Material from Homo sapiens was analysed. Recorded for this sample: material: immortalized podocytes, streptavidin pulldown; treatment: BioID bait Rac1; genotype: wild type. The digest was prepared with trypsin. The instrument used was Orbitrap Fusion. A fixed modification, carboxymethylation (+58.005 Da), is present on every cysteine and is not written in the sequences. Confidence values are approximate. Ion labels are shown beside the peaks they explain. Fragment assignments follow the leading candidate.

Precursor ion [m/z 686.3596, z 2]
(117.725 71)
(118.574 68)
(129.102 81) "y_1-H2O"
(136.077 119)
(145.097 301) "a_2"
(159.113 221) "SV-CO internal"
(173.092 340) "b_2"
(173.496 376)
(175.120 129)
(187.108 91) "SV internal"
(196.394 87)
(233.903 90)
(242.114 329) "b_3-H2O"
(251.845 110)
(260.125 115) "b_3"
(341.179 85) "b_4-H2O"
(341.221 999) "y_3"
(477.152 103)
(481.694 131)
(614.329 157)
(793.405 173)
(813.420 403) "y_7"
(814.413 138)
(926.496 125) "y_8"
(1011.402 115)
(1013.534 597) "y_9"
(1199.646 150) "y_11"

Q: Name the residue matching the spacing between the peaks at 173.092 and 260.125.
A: The observed gap, 87.033, agrees with the residue mass of serine (S), 87.032.

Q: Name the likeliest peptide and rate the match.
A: TASVSINQTEPPK, 0.99

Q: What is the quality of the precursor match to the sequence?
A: Referenced to the computed m/z of 686.3594, the error is +0.4 ppm.

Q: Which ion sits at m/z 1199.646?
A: It is y_11 at m/z 1199.646: the last 11 residues (SVSINQTEPPK), charge 1+.

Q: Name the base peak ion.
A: At m/z 341.221: y_3, corresponding to the last 3 residues (PPK), charge 1+.